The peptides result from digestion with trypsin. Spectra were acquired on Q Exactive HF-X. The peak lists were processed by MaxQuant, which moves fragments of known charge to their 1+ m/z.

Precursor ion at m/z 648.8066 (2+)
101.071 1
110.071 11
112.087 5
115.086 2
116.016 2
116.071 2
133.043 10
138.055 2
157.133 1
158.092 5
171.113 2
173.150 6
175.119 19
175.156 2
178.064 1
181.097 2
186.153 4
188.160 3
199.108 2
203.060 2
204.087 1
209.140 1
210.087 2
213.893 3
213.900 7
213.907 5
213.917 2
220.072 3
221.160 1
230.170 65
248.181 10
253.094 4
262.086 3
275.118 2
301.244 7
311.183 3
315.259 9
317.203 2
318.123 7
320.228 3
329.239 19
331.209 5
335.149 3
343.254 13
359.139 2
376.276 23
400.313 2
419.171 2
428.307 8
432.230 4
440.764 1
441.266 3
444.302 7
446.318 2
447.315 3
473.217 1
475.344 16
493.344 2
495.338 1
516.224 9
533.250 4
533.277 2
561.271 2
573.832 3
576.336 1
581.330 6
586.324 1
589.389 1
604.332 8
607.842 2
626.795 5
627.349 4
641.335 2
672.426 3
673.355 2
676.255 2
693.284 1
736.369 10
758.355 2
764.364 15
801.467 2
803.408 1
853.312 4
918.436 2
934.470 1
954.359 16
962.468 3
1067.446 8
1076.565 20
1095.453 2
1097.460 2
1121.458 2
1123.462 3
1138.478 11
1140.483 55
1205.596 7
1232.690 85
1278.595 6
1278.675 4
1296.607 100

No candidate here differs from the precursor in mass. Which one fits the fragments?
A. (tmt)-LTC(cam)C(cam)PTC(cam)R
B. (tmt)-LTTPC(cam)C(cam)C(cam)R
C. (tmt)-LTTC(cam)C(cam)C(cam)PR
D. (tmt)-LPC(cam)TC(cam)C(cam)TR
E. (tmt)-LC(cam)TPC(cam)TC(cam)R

A, peptide (tmt)-LTC(cam)C(cam)PTC(cam)R.

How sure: 99%
Peak identities: y1 = 175.119; y2 = 335.149; y4 = 533.250; y5 = 693.284; y6 = 853.312; y7 = 954.359; b1 = 343.254; b2 = 444.302; b3 = 604.332; b4 = 764.364; b6 = 962.468; y1-NH3 = 158.092; y2-NH3 = 318.123; y3-NH3 = 419.171; y4-NH3 = 516.224; y5-NH3 = 676.255; b3-H2O = 586.324; a1 = 315.259; a3 = 576.336; a4 = 736.369; a6 = 934.470; parent = 1296.607; immonium R-NH3 = 112.087; immonium C(cam) = 133.043; whole tag = 230.170